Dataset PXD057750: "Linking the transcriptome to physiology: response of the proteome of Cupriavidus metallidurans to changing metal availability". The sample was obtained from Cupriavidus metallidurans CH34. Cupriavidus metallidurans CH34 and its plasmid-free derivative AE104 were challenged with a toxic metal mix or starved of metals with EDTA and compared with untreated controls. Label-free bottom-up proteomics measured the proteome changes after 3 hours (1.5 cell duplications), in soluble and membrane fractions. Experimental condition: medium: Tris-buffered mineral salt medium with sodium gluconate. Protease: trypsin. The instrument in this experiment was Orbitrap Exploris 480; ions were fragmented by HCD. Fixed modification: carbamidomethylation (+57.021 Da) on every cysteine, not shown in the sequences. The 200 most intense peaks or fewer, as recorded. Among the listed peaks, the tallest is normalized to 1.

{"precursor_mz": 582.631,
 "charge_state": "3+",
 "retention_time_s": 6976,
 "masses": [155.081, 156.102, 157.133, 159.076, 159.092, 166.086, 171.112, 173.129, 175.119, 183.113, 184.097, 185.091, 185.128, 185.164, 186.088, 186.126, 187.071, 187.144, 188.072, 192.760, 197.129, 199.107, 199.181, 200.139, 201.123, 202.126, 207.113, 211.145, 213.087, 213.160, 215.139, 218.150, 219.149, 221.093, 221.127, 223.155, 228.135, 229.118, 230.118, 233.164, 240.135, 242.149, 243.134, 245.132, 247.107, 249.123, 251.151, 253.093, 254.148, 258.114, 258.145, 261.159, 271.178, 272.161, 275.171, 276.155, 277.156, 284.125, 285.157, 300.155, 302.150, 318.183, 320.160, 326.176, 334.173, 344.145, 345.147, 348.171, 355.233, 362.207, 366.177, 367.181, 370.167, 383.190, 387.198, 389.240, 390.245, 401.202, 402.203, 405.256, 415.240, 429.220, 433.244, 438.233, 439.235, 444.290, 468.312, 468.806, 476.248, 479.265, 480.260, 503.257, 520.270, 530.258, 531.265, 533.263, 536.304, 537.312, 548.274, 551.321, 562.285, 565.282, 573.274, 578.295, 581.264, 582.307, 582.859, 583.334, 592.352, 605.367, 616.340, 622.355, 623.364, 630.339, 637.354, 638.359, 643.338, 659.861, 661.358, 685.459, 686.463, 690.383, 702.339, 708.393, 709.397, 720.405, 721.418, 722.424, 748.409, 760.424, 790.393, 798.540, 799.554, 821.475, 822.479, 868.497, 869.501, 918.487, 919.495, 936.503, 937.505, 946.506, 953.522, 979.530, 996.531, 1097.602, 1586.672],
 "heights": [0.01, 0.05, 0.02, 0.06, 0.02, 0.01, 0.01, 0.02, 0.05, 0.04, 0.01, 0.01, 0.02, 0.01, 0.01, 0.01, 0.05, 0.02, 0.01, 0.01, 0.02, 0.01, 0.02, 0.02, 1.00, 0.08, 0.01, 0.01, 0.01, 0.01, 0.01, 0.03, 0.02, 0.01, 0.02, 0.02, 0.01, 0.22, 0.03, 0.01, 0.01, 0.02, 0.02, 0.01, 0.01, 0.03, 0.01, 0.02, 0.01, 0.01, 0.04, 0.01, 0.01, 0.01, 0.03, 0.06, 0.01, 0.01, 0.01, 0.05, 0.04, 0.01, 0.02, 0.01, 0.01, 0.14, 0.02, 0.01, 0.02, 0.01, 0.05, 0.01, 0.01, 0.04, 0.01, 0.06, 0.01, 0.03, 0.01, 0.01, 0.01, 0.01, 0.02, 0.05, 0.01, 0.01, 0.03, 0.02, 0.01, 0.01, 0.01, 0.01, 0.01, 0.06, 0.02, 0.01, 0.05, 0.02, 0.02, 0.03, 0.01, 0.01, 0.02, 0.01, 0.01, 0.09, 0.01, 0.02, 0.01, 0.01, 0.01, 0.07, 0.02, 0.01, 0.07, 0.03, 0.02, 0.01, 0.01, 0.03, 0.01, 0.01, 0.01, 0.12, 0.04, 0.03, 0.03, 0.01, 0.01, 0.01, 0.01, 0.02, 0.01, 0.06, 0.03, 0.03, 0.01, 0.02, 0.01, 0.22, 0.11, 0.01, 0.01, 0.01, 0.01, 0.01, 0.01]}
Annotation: 218.150 [y2 +AK]; 275.171 [y3 +G]; 438.233 [y4 +Y]; 551.321 [y5 +I]; 622.355 [y6 +A]; 721.418 [y7 +V]; 868.497 [y8 +F]; 1097.602 [y10 +TQ]; 187.071 [b2 +GE]; 300.155 [b3 +I]; 200.139 [y2-H2O]; 201.123 [y2-NH3]; 258.145 [y3-NH3]; 979.530 [y9-NH3]; 159.076 [a2]; 272.161 [a3]; 318.183 [internal FVA]; 334.173 [internal IYG]; 476.248 [internal TQFV]; 188.072 [b2 isotope]; 202.126 [y2-NH3 isotope]; 439.235 [y4 isotope]; 623.364 [y6 isotope]; 722.424 [y7 isotope]; 869.501 [y8 isotope]
Likeliest peptide: GEIDAYTQFVAIYGAK (confidence 0.99)
Formula: C81H120N18O25
Calculated monoisotopic mass: 1744.8672 Da
Protein: Aspartate--tRNA(Asp/Asn) ligase (aspS, Q1LRG2)
Protein's organism: Cupriavidus metallidurans
Measured neutral mass: 1744.871 Da
Residues whose order the peaks leave open: G1-E2, D4-Y6, T7-Q8, A15-K16
Probably co-isolated: DIDLATFIEK/2 at m/z 582.81, with 229.118 [b2]; 276.155 [y2]; 344.145 [b3]; 389.240 [y3]; 536.304 [y4]; 637.354 [y5]; 708.393 [y6]; 821.475 [y7]; 936.503 [y8]